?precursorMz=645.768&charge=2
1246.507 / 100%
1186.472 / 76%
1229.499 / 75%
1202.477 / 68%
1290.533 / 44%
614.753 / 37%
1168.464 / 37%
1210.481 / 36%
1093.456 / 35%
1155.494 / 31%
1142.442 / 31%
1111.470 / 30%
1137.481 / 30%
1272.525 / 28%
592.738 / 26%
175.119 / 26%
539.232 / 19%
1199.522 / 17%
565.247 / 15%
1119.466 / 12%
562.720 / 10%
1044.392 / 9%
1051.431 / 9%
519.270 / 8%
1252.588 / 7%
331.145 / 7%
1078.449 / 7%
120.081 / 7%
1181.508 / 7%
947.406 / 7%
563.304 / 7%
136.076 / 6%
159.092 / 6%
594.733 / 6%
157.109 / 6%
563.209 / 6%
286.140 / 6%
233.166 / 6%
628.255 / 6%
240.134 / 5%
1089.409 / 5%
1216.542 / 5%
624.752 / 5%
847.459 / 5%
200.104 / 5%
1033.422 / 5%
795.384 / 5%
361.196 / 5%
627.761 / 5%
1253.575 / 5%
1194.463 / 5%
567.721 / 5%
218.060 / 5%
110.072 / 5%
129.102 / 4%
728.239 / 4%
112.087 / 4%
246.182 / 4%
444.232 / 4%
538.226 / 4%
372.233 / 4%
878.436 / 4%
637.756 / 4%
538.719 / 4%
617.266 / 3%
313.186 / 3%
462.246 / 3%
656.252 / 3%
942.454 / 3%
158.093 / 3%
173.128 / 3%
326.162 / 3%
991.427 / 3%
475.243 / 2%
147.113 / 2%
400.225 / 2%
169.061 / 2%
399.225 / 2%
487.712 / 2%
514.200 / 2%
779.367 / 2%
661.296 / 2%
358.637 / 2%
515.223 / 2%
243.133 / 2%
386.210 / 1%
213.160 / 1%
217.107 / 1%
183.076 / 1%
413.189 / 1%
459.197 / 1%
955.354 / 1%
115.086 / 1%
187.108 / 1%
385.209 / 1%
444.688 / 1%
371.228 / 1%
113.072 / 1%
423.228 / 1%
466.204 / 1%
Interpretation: GC[+57.0215]LLMDTTWR with a calcium ion in place of two protons (+37.947 Da); the site is not settled
Reliability: 0.40
Also possible: -
Observed mass: 1289.521 Da
Fragment matches:
1290.533  precursor
175.119  y1
331.145  b3
563.304  y4
159.092  W immonium
157.109  y1-H2O
361.196  y2
218.060  b2
728.239  b6
112.087  R-NH3 immonium
444.232  b4
617.266  y9^2+
462.246  y3
158.093  y1-NH3
358.637  y5^2+

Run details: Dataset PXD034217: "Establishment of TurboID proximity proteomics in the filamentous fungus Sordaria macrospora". In terms of species, the sample is from Sordaria macrospora. The sample: material: mycelium; medium: Sordaria Westergaard's medium with 50 nM biotin and 40 mg/L arginine; time: 4 days growth; treatment: biotin boost 10 µM, 30 min; extract: biotin affinity purification (Strep-Tactin). Digestion protease: trypsin. The peptides were measured on Q Exactive HF. Fragments with a clear isotope pattern were recalculated as singly charged ions.